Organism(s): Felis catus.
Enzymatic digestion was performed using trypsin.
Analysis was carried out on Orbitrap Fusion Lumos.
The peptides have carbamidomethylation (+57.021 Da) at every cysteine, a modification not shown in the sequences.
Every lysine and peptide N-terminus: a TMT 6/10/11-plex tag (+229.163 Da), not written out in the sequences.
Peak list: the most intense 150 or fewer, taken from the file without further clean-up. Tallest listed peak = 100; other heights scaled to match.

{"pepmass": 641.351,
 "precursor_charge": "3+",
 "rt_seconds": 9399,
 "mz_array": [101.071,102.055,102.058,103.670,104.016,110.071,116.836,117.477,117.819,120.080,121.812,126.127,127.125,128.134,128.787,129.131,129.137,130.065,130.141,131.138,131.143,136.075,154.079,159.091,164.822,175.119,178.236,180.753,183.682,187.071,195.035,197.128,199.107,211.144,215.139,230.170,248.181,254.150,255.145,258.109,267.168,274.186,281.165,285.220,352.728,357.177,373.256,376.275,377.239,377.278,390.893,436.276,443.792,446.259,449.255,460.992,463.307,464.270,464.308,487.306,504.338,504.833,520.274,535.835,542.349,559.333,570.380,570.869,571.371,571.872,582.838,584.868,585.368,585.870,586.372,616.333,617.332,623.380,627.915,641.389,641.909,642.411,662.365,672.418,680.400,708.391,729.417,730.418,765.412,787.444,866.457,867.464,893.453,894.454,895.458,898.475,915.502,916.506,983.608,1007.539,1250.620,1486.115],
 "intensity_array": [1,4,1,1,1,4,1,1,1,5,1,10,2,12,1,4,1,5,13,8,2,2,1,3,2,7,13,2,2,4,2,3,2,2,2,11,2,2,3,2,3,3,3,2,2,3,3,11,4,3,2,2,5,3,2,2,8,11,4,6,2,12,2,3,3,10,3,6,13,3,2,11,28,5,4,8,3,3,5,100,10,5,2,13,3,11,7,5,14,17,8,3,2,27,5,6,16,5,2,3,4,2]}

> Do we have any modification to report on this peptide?
Nope.

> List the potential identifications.
- FSPFGEIQDIWVVR	99%

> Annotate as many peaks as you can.
894.454 b6 | 787.444 y6 | 915.502 y7 | 765.412 b5 | 672.418 y5 | 130.141 reporter | 128.134 reporter | 464.270 b2 | 708.391 b4 | 230.170 tag ion | 559.333 y4 | 126.127 reporter | 131.138 reporter | 866.457 a6 | 175.119 y1 | 898.475 y7-NH3 | 120.080 Imm-F | 916.506 y7 iso1 | 895.458 b6 iso1 | 102.055 Imm-E | 1250.620 b9 | 129.131 reporter | 377.239 b1 | 1007.539 b7 | 159.091 Imm-W | 274.186 y2 | 357.177 int. IQD | 446.259 b2-H2O | 867.464 a6 iso1 | 680.400 a4 | 373.256 y3 | 436.276 a2 | 449.255 y7-H2O(2+) | 127.125 reporter | 131.143 reporter | 129.137 reporter | 101.071 Imm-Q